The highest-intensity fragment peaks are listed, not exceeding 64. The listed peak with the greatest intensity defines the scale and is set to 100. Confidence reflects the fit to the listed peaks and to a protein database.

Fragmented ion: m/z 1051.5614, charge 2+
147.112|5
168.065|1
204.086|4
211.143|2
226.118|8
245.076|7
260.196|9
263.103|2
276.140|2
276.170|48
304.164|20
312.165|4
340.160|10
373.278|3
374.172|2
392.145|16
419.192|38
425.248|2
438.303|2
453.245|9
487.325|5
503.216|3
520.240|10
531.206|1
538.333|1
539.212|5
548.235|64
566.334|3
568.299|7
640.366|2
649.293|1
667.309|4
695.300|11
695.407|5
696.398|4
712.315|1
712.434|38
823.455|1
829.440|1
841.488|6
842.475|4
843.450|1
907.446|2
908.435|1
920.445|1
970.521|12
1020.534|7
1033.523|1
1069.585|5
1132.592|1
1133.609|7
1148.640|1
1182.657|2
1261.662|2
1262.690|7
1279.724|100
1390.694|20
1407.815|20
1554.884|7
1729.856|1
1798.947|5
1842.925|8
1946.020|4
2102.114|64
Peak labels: 147.112 = y_1 +K, 260.196 = y_2 +I, 373.278 = y_3 +L, 487.325 = y_4 +N, 712.434 = y_6 +PQ, 841.488 = y_7 +E, 970.521 = y_8 +E, 1069.585 = y_9 +V, 1182.657 = y_10 +L, 1279.724 = y_11 +P, 640.366 = y_11++, 1407.815 = y_12 +K, 1554.884 = y_13 +F, 842.475 = y_14++ +E, 1798.947 = y_15 +D, 1946.020 = y_16 +F, 304.164 = b_2 +(+57.02)-VF, 419.192 = b_3 +D, 548.235 = b_4 +E, 695.300 = b_5 +F, 920.445 = b_7 +KP, 1033.523 = b_8 +L, 1132.592 = b_9 +V, 1261.662 = b_10 +E, 1390.694 = b_11 +E, 1729.856 = b_14 +PQN, 1842.925 = b_15 +L, 695.407 = y_6-NH3, 823.455 = y_7-H2O, 1262.690 = y_11-NH3, 276.170 = a_2, 520.240 = a_4, 667.309 = a_5, 2102.114 = parent, 211.143 = PL internal, 226.118 = PQ internal, 245.076 = DE internal, 263.103 = FD internal, 340.160 = PQN internal, 392.145 = FDE internal, 438.303 = KPLV internal, 453.245 = PQNL internal, 539.212 = FDEF internal, 568.299 = PLVEE internal
Best candidate: (+57.02)-VFDEFKPLVEEPQNLIK (prob. 0.90)
Modified residues: carbamidomethylation on the N-terminus
Elemental formula: C98H152N22O29
Calculated mass: 2101.1096 Da
Mass error: -0.6 ppm
Bonds covered: 15 of 16
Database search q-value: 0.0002
Neutral mass: 2101.108 Da

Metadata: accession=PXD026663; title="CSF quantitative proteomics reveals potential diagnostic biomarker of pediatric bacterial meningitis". Sample: Homo sapiens. Sample conditions: material: cerebrospinal fluid. Protein cleavage by trypsin. Instrument = Q Exactive. Processing: isotope clusters collapsed and converted to charge 1; other peaks left as measured.